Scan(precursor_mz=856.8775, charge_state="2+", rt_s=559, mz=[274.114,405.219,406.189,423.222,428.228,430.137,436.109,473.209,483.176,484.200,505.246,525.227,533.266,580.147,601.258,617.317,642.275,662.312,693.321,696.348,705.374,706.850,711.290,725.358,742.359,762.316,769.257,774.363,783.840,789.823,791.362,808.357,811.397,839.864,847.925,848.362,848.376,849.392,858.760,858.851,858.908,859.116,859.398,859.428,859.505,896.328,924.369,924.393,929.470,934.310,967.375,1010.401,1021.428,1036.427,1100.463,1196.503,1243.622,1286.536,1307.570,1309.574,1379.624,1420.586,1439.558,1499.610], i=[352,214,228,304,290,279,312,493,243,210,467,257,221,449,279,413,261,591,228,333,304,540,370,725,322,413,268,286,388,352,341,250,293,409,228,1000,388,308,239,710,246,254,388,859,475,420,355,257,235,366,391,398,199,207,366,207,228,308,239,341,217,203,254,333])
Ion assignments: [(406.189, "y3"), (505.246, "y4"), (693.321, "y6"), (808.357, "y7"), (405.219, "b3"), (533.266, "b4"), (662.312, "b5"), (1307.570, "b11"), (1420.586, "y12-NH3"), (848.362, "precursor-NH3++")]
Potential peptides:
1. FKEQEQDDSTVAC(cam)R, 0.99
Modified residues: carbamidomethylation on C13 | Molecular formula: C69H109N21O28S | Calculated mass: 1711.7472 Da | Share of listed intensity explained: 16% | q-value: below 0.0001 | From protein: Lysine-specific demethylase 3B (KDM3B, Q7LBC6) | Residues: 925-938 | Taxon: Homo sapiens

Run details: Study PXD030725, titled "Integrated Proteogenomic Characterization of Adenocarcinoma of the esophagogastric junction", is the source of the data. Source species: Homo sapiens. Recorded for this sample: material: esophagogastric junction tissue. Proteins were proteolysed with trypsin. Measurements were performed with autoflex as the instrument.